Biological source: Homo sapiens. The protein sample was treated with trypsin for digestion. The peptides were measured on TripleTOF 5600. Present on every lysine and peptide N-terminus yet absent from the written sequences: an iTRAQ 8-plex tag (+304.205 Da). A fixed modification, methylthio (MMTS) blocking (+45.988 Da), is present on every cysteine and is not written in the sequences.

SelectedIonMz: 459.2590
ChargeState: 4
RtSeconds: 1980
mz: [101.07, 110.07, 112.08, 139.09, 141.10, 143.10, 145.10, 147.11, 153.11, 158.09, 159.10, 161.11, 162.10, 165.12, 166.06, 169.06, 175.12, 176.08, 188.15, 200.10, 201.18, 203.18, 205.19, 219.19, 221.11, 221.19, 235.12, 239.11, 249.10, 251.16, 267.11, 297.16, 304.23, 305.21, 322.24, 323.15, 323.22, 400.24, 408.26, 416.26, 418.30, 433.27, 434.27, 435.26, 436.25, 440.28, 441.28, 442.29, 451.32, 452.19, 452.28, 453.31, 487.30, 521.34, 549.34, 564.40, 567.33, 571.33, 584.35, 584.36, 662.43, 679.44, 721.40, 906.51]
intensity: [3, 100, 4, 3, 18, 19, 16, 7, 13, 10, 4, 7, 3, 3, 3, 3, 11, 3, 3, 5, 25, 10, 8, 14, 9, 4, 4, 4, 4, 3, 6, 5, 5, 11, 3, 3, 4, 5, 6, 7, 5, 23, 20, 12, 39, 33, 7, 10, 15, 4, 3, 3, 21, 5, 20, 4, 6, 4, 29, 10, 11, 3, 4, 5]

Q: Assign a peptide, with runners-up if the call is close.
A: MLLHEGQHPAQLR (0.99)

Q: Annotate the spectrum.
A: 110.07 = H immonium, 436.25 = b1, 584.35 = y5, 487.30 = y4, 549.34 = b2, 175.12 = y1, 662.43 = b3, 305.21 = whole tag, 416.26 = y3, 408.26 = a1, 567.33 = y5-NH3, 521.34 = a2, 297.16 = int(PAQ), 400.24 = b4++, 452.19 = int(HEGQ), 101.07 = Q immonium

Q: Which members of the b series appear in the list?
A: b1, b2, b3 and b4.

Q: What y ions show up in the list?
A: y1, y3, y4 and y5.

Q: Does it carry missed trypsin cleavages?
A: Missed sites: 0.

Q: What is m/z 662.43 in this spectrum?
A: You are looking at b3 at m/z 662.43, which corresponds to the first 3 residues (MLL), charge 1+.